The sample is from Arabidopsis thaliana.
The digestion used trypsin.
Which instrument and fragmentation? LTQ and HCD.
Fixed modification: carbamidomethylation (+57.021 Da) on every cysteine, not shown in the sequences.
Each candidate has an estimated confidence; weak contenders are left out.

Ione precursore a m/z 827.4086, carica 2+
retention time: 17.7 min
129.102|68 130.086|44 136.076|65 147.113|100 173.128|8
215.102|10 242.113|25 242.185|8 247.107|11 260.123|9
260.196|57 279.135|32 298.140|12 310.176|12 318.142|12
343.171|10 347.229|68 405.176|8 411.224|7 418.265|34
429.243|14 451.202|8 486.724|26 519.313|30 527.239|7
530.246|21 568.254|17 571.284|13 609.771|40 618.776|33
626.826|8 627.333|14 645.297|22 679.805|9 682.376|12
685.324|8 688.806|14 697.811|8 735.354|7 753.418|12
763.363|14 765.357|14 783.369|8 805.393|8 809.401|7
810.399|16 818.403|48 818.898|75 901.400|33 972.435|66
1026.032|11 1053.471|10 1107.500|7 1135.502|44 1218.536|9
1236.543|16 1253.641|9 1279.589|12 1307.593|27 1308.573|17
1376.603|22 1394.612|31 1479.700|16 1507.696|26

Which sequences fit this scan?
RGEVENSEAYTASLK
Probability: 0.99

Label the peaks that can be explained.
129.102 (y1-H2O) | 130.086 (y1-NH3) | 136.076 (imm. Y) | 147.113 (y1) | 242.113 (int. TAS-H2O) | 242.185 (y2-H2O) | 260.123 (int. TAS) | 260.196 (y2) | 343.171 (b3) | 347.229 (y3) | 418.265 (y4) | 451.202 (b8++) | 486.724 (b9++) | 519.313 (y5) | 568.254 (b10++) | 571.284 (b5) | 609.771 (b11-H2O++) | 618.776 (b11++) | 645.297 (b12-H2O++) | 682.376 (y6) | 685.324 (b6) | 688.806 (b13-H2O++) | 697.811 (b13++) | 753.418 (y7) | 818.403 (parent-H2O++) | 818.898 (parent-NH3++) | 901.400 (b8) | 972.435 (b9) | 1107.500 (a10) | 1135.502 (b10) | 1218.536 (b11-H2O) | 1236.543 (b11) | 1279.589 (a12) | 1307.593 (b12) | 1376.603 (b13-H2O) | 1394.612 (b13) | 1479.700 (y14-H2O) | 1507.696 (b14)

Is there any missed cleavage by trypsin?
n = 1; after R1.

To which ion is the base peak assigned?
m/z: 147.113 | Ion: y1 | Description: the last residue (K), charge 1+

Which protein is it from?
Probable sucrose-phosphatase 2 (SPP2, Q9SJ66), residues 299 to 313; it is shared, with other genes numbering 1.

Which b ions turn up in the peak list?
b3, b5, b6, b8, b9, b10, b11, b12, b13 and b14.